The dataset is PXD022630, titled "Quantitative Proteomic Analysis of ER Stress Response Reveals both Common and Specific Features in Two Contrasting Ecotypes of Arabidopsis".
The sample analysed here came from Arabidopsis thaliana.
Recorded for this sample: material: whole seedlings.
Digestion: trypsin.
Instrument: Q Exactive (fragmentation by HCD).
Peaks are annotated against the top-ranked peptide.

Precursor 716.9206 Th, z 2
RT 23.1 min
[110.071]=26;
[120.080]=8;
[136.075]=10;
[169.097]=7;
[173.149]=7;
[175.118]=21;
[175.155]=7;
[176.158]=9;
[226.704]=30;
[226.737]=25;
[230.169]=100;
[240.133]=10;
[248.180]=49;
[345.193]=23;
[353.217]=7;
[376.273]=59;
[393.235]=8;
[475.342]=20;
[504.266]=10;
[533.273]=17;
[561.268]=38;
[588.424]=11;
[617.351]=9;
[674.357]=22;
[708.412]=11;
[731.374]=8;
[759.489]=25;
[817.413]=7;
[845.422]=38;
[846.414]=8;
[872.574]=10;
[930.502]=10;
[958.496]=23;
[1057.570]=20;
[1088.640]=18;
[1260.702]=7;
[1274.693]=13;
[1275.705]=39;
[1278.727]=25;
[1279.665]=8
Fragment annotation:
- intact tag, 230.17
- b1, 345.19
- y1, 376.27
- y2, 475.34
- a3, 533.27
- b3, 561.27
- y3, 588.42
- b4, 674.36
- precursor-NH3(2+), 708.41
- b5, 731.37
- y5, 759.49
- a6, 817.41
- b6, 845.42
- b6 isotope, 846.41
- y6, 872.57
- a7, 930.50
- b7, 958.50
- b8, 1057.57
- y8, 1088.64
Top candidate: [+229.1629]-DSEIGNLVK[+229.1629] [firm, 99%]
Theoretical neutral mass: 1431.8339 Da
Precursor error: -5.1 ppm
Intensity explained: 58%
Bond coverage: 7 of 8